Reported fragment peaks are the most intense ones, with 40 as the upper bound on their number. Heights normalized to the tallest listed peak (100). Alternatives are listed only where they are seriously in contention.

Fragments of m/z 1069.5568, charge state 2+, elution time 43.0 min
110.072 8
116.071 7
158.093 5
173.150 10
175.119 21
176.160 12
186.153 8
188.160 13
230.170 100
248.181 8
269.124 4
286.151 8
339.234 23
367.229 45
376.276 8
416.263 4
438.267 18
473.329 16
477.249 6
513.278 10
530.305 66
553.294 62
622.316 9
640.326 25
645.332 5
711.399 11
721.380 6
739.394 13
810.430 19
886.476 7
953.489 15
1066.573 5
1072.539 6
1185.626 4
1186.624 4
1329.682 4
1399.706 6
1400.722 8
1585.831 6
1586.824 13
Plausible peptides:
- [+229.1629]-HADTVAELGEQIDNLQR - 99%
Elemental formula: C87[13C]4H149N26[15N]O32 | Monoisotopic mass: 2137.0966 Da | Cleavages seen: 10 of 16 | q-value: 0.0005 | Protein: Myosin, heavy polypeptide 13, skeletal muscle (Myh13, B1AR69) | Protein positions: 1200-1216 | Species: Mus musculus | Residues the ladder does not order: T4-E7, G9-E10, Q11-I12, L15-Q16
Fragment annotation:
110.072 8 immonium H
116.071 7 ?
158.093 5 y1-NH3
173.150 10 ?
175.119 21 y1
176.160 12 ?
186.153 8 ?
188.160 13 ?
230.170 100 tag ion
248.181 8 ?
269.124 4 ?
286.151 8 y2-NH3
339.234 23 a1
367.229 45 b1
376.276 8 ?
416.263 4 y3
438.267 18 b2
473.329 16 ?
477.249 6 ?
513.278 10 y4-NH3
530.305 66 y4
553.294 62 b3
622.316 9 ?
640.326 25 ?
645.332 5 y5
711.399 11 ?
721.380 6 ?
739.394 13 ?
810.430 19 ?
886.476 7 y7
953.489 15 b7
1066.573 5 b8
1072.539 6 y9
1185.626 4 y10
1186.624 4 y10 isotope
1329.682 4 ?
1399.706 6 ?
1400.722 8 ?
1585.831 6 y14
1586.824 13 ?

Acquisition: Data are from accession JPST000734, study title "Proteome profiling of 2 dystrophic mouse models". The sample originates from Mus musculus. The protease here was trypsin. Instrument used: Q Exactive. Fragmentation used: HCD.